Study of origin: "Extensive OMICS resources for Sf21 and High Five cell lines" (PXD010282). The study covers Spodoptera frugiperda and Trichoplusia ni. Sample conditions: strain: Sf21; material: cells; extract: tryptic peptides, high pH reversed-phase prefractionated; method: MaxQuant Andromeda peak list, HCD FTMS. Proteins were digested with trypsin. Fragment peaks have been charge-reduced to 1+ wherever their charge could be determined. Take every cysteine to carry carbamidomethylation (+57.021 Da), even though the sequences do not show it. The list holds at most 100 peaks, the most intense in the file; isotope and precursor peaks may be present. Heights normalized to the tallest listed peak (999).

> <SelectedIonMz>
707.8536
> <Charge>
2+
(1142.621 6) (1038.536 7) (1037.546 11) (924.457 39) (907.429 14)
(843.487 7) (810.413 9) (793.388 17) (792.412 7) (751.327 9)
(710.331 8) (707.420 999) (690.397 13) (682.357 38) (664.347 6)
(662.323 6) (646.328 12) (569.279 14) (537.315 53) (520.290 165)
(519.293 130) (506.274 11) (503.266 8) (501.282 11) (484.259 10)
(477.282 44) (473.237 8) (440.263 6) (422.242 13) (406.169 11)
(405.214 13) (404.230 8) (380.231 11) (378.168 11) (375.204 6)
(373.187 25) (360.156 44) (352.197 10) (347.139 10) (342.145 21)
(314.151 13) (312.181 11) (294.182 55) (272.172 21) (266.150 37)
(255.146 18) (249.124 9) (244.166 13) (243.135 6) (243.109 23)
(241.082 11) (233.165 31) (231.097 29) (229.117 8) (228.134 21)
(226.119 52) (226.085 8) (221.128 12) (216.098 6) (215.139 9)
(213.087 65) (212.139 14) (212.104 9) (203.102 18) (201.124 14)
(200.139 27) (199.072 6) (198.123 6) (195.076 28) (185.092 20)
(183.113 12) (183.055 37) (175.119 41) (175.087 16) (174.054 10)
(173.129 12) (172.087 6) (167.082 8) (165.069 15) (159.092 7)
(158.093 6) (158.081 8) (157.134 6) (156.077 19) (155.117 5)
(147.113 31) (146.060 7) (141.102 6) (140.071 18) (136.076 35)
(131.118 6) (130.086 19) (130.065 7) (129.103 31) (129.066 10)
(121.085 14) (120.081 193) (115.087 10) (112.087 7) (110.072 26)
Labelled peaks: 147.113 -> y1 +K; 294.182 -> y2 +F; 422.242 -> y3 +Q; 519.293 -> y4 +P; 682.357 -> y5 +Y; 810.413 -> y6 +Q; 924.457 -> y7 +N; 1037.546 -> y8 +L; 231.097 -> b2 +ET; 378.168 -> b3 +F; 129.103 -> y1-H2O; 130.086 -> y1-NH3; 404.230 -> y3-H2O; 405.214 -> y3-NH3; 501.282 -> y4-H2O; 793.388 -> y6-NH3; 907.429 -> y7-NH3; 213.087 -> b2-H2O; 360.156 -> b3-H2O; 473.237 -> b4-H2O; 203.102 -> a2; 373.187 -> int PQF; 375.204 -> int FLN; 120.081 -> F immonium; 136.076 -> Y immonium; 121.085 -> F immonium isotope
Best hit: ETFLNQYPQFK (firm)
Formula: C67H95N15O19
Precursor mass error: -0.2 ppm
Explained intensity: 29%
Cleavages seen: 9 of 10
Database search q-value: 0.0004
Protein match: Epoxide hydrolase (LOC118279351, A0A9R0DI75)
Residues: 111-121
Taxon: Spodoptera frugiperda
Observed mass: 1413.693 Da